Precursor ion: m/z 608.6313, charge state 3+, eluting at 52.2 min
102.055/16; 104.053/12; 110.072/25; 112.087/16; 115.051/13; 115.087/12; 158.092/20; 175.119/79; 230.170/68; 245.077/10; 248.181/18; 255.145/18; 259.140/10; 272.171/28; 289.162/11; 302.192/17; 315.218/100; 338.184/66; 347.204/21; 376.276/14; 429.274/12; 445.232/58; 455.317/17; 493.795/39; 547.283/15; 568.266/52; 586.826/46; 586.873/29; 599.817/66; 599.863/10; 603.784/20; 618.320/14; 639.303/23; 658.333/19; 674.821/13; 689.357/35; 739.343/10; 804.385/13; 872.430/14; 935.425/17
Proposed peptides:
1. (+229.16)-SRSDVDMDAAAEATR [99%]
Modified residues: a TMT 6/10/11-plex tag on the N-terminus | Monoisotopic mass: 1822.8682 Da | Mass error: +2.1 ppm | Matched intensity: 56% | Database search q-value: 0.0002 | Measured neutral mass: 1822.872 Da | Residues the ladder does not order: S1-D4, V5-D6, A13-T14
Matched peaks:
175.12  y1+ +R
347.20  y3+ +AT
547.28  y5+ +AE
618.32  y6+ +A
689.36  y7+ +A
804.39  y8+ +D
935.43  y9+ +M
338.18  b4++
445.23  b6++ +VD
568.27  b8++ +MD
603.78  b9++ +A
639.30  b10++ +A
674.82  b11++ +A
739.34  b12++ +E
158.09  y1-NH3+
259.14  y2-NH3+
658.33  b4-NH3+
872.43  b6-NH3+
102.06  immonium E
104.05  immonium M
112.09  immonium R-NH3
230.17  intact tag

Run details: Source organism: Mus musculus. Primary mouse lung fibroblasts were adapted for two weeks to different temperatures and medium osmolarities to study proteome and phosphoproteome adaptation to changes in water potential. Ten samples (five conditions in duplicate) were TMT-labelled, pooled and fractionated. Recorded for this sample: material: primary lung fibroblasts; tmt channels: control, hypoosmotic, hyperosmotic, low temperature, high temperature (duplicates) mixed in one run. The peptides result from digestion with trypsin. Measured on Q Exactive (HCD).